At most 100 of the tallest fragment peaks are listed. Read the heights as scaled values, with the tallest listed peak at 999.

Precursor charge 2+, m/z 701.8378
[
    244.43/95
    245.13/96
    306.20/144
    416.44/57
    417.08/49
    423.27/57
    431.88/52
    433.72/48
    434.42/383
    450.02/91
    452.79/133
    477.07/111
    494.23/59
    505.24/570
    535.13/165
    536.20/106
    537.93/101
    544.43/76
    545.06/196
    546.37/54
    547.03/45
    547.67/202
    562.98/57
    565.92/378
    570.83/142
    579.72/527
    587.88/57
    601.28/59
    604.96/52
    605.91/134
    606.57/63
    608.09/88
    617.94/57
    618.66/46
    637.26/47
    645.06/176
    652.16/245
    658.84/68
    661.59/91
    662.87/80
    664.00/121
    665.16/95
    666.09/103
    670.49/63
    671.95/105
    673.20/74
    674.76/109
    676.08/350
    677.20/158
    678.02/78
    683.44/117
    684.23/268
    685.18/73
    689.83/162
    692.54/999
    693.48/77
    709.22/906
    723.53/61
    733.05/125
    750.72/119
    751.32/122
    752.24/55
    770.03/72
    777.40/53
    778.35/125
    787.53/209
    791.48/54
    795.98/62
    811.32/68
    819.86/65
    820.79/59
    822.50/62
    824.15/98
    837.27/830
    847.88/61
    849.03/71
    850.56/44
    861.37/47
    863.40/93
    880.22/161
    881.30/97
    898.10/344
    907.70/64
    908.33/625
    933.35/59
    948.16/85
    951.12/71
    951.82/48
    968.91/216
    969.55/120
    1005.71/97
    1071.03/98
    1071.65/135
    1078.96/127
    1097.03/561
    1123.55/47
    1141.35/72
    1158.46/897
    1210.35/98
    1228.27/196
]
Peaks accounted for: 245.13 = b2; 306.20 = y2; 417.08 = y3-NH3; 477.07 = b4-H2O; 505.24 = y4; 565.92 = b5; 579.72 = y10 2+; 652.16 = y5; 692.54 = precursor-H2O 2+; 709.22 = y6; 751.32 = b7; 752.24 = b7 isotope; 837.27 = y7; 880.22 = b8-H2O; 898.10 = b8; 908.33 = y8; 1141.35 = y10-NH3; 1158.46 = y10; 1210.35 = b11-H2O; 1228.27 = b11
Ranking:
#1 IMSYAQGFAQMR (confidence 0.99)
Mods: none
Elemental formula: C61H95N17O17S2
Precursor mass error: +5.5 ppm
Bonds covered: 8 of 11
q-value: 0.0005
Protein: 6-phosphogluconate dehydrogenase, decarboxylating (C8U37_10721, A0A2T5ILF1)
Organism: Trichococcus patagoniensis
Neutral mass: 1401.661 Da

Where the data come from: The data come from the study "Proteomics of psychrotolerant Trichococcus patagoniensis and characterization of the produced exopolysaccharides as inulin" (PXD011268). Biological source: Trichococcus patagoniensis. Proteolysis: trypsin. Peptides were fragmented with CID and the spectra were recorded on LTQ Orbitrap. Fragments were measured at unit resolution, so match them within 0.5 m/z.